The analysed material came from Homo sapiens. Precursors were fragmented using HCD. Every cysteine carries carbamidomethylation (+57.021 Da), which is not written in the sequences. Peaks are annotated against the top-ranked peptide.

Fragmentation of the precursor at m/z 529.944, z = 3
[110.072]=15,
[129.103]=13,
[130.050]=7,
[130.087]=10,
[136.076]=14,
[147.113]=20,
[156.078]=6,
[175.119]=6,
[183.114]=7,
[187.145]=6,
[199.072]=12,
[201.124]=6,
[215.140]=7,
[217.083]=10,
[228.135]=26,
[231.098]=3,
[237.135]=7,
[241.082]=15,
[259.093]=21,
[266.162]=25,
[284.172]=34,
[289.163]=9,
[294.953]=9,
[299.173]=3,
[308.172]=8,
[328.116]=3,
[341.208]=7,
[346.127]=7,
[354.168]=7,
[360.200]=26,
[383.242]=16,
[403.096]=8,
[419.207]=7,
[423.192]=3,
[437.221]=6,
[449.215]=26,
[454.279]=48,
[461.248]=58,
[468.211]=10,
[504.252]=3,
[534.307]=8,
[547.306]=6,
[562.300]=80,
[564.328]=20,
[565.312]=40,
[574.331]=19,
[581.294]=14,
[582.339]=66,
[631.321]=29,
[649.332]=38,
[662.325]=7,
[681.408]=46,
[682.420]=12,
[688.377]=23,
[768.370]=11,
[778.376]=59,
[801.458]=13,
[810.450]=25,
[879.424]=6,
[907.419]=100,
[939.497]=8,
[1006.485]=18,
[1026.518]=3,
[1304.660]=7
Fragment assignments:
immonium H	110.07
y1-H2O	129.10
y1-NH3	130.09
immonium Y	136.08
y1	147.11
internal LS-H2O	183.11
internal SE-H2O	199.07
internal LS	201.12
internal SE	217.08
internal VQ	228.14
internal EE-CO	231.10
internal VH	237.14
internal EE-H2O	241.08
internal EE	259.09
y2-H2O	266.16
y2	284.17
internal VQA	299.17
internal AVH	308.17
internal SEE-H2O	328.12
y6++	341.21
internal SEE	346.13
y3	383.24
b3	449.22
y4	454.28
y8-H2O++	461.25
a4	534.31
b4	562.30
y5-NH3	565.31
y5	582.34
b5-H2O	631.32
b5	649.33
y6	681.41
b6	778.38
y7	810.45
a7	879.42
b7	907.42
y8	939.50
b8	1006.49
y9	1026.52
b11	1304.66
Hits:
- REYLSEEVQAVHK	0.99
Protein match: Ubiquitin carboxyl-terminal hydrolase 39 (USP39, Q53GS9); Protein positions: 481-493; Taxon: Homo sapiens